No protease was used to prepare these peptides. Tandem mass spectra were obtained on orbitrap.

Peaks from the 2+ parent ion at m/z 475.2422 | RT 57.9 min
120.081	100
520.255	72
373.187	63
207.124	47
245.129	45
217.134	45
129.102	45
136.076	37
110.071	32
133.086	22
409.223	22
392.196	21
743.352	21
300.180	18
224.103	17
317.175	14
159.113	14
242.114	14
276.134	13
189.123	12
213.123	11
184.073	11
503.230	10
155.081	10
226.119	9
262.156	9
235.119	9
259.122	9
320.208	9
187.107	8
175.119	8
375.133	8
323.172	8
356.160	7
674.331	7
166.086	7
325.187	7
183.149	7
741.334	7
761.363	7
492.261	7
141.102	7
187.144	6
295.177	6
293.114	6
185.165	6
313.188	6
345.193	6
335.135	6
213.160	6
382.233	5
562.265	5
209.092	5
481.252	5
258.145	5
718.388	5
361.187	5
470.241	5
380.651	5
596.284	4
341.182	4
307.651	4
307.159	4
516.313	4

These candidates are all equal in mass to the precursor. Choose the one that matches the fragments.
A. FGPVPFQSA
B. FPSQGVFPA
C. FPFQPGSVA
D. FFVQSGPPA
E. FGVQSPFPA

Option C: FPFQPGSVA. How many b and y ions does each candidate match? 0 for A, 2 for B, 6 for C, 2 for D and 1 for E.

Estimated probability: 98%
Fragment assignments:
  120.081 imm F
  520.255 b4+
  373.187 int. PFQ
  245.129 b2+
  217.134 a2+
  392.196 b3+
  743.352 b7-H2O+
  224.103 int. PGS-H2O
  242.114 int. PGS
  189.123 y2+
  503.230 b4-NH3+
  674.331 b6+
  761.363 b7+
  492.261 a4+
  258.145 y3-H2O+
  470.241 int. PFQP
  341.182 int. PGSV